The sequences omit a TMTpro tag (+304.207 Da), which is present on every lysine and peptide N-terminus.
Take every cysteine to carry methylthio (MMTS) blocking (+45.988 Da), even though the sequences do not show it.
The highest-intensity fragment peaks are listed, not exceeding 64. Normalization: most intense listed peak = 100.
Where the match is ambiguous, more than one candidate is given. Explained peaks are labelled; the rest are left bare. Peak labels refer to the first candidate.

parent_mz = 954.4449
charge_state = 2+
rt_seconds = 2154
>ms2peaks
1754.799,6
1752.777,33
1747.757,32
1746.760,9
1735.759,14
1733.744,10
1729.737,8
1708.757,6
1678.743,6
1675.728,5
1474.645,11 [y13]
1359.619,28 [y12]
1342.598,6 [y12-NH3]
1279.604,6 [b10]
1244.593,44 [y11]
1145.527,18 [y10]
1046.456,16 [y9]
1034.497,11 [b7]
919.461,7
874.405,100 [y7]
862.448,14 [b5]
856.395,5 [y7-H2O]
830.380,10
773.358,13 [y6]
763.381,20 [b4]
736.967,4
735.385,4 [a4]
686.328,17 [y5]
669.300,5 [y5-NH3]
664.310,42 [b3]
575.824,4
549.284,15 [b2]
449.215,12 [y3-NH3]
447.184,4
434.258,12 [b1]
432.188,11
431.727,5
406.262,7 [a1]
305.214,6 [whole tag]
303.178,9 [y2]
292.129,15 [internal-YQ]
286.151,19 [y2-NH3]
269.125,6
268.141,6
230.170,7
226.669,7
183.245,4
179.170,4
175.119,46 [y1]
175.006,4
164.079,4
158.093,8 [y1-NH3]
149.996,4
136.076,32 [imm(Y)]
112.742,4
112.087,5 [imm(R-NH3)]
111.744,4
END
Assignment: EDDVVGDTSGYYQR
Estimated confidence: firm, 99%
Elemental formula: C75[13C]7H123N19[15N]2O31
Theoretical neutral mass: 1906.8869 Da
Precursor mass error: -6.1 ppm
Share of listed intensity explained: 71%
Source protein: Annexin A5 (ANXA5, P08758)
Protein's organism: Homo sapiens
Termini: one end was not made by the enzyme
Order not fixed by the main ion series: G6-D7

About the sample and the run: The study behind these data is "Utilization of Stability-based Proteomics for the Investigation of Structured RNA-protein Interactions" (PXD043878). This one is from Homo sapiens. Proteolysis: trypsin. Tandem mass spectra were obtained on Orbitrap Exploris 480 by means of HCD fragmentation.